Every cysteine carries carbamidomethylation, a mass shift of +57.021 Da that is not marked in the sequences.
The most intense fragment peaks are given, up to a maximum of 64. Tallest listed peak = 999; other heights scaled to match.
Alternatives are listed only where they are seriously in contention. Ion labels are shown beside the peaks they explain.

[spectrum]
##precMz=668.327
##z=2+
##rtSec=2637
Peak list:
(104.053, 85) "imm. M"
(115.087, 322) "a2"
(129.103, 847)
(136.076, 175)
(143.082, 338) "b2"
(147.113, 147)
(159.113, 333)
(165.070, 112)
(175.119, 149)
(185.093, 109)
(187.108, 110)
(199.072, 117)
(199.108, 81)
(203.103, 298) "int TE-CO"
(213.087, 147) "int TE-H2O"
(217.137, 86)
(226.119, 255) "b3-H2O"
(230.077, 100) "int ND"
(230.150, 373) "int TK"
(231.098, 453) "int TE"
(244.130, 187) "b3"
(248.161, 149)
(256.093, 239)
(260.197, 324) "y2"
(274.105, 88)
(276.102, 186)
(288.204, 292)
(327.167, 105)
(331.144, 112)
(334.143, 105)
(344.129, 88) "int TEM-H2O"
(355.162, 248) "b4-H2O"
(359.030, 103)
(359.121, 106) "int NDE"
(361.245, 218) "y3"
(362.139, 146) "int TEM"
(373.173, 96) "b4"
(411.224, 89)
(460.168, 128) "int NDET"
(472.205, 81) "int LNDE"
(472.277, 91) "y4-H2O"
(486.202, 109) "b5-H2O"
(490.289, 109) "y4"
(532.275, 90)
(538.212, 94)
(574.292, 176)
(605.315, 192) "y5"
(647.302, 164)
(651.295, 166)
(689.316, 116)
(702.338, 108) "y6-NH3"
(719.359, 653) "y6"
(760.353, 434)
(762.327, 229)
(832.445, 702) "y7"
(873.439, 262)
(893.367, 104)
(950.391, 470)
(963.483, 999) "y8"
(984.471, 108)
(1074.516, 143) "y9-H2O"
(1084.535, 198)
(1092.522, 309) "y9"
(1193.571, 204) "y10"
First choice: AATEMLNDETKL (confidence 99%)
PTMs: none | Theoretical neutral mass: 1334.6388 Da | Backbone bonds with an ion: 9 of 11 | Neutral mass: 1334.639 Da | Order taken from the database: K11-L12

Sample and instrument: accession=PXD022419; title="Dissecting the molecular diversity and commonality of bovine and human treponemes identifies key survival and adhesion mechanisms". Conditions of this sample: organism: Treponema phagedenis; material: cell pellet. The digestion used trypsin. Source instrument: Q Exactive.